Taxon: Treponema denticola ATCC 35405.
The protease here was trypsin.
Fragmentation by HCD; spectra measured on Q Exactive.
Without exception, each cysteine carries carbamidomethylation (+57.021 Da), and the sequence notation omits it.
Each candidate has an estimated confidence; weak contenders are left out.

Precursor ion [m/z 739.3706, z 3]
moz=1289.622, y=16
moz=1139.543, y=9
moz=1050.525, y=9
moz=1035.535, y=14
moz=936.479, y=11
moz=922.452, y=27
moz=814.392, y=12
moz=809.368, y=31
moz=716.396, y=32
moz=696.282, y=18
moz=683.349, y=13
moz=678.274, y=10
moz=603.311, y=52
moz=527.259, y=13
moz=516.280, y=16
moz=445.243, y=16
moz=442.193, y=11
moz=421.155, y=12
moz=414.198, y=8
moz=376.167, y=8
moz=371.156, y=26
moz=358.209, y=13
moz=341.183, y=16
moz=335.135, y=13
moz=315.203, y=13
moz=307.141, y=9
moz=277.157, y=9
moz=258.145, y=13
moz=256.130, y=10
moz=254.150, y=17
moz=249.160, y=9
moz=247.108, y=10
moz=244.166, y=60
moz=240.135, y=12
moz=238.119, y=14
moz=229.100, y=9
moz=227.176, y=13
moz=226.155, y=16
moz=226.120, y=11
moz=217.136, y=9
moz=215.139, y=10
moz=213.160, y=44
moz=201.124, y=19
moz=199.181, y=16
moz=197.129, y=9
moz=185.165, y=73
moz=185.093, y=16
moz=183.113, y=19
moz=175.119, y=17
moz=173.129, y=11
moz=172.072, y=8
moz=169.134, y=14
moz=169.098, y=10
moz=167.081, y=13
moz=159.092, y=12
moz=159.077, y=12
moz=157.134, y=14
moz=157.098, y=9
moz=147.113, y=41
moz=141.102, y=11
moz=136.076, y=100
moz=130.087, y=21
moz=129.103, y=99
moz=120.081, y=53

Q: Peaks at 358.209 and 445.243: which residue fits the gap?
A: Peak-to-peak difference 87.034; matches serine (S), residue mass 87.032.

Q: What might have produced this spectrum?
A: {"SSDDKYILLMNGYISASNPK": "secure, 99%"}

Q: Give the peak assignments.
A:
  147.113 y1
  244.166 y2
  358.209 y3
  445.243 y4
  516.280 y5
  603.311 y6
  716.396 y7
  936.479 y9
  1050.525 y10
  696.282 b6
  809.368 b7
  922.452 b8
  1035.535 b9
  129.103 y1-H2O
  130.087 y1-NH3
  226.155 y2-H2O
  341.183 y3-NH3
  678.274 b6-H2O
  335.135 internal NGY
  136.076 imm(Y)